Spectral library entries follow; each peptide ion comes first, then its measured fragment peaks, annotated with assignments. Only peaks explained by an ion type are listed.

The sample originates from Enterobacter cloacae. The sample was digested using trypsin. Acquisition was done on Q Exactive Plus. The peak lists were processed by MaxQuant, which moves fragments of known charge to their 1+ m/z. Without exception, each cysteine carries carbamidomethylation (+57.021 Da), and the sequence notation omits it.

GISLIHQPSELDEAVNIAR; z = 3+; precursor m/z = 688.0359
BEGIN PEAKS
1. 143.118 : 86 = a2+
2. 171.113 : 30 = b2+
3. 175.119 : 37 = y1+
4. 201.124 : 24 = IS internal
5. 229.117 : 19 = LD internal
6. 243.134 : 38 = EL internal
7. 266.125 : 24 = HQ internal
8. 473.285 : 67 = y4+
9. 572.353 : 81 = y5+
10. 643.394 : 79 = y6+
11. 749.439 : 34 = b7+
12. 772.434 : 76 = y7+
13. 887.460 : 100 = y8+
14. 946.502 : 24 = y17++
15. 1000.553 : 21 = y9+
16. 1313.673 : 81 = y12+
END PEAKS
Confidence in the match: confident

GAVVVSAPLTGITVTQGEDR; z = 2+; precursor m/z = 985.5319
BEGIN PEAKS
1. 175.119 : 3 = y1+
2. 199.145 : 2 = VV internal
3. 228.135 : 13 = b3+
4. 299.208 : 5 = a4+
5. 327.203 : 15 = b4+
6. 386.202 : 3 = VTQG internal
7. 426.272 : 3 = b5+
8. 476.210 : 2 = y4+
9. 513.304 : 2 = b6+
10. 566.335 : 2 = b7-H2O+
11. 584.344 : 2 = b7+
12. 705.319 : 5 = y6+
13. 804.386 : 2 = y7+
14. 905.432 : 7 = y8+
15. 1018.516 : 3 = y9+
16. 1075.539 : 11 = y10+
17. 1176.587 : 7 = y11+
18. 1386.724 : 100 = y13+
19. 1457.761 : 14 = y14+
20. 1544.794 : 32 = y15+
21. 1643.863 : 5 = y16+
END PEAKS
Confidence in the match: confident

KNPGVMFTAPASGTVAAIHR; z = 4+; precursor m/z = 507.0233
BEGIN PEAKS
1. 175.120 : 65 = y1+
2. 312.179 : 17 = y2+
3. 425.262 : 16 = y3+
4. 496.292 : 72 = b5+
5. 567.340 : 51 = y5+
6. 610.300 : 22 = b6-NH3+
7. 627.332 : 26 = b6+
8. 666.408 : 25 = y6+
9. 824.484 : 19 = y8+
10. 857.437 : 22 = b8-H2O+
11. 911.509 : 74 = y9+
12. 982.550 : 29 = y10+
13. 1061.592 : 21 = y11-H2O+
14. 1079.598 : 100 = y11+
END PEAKS
Confidence in the match: confident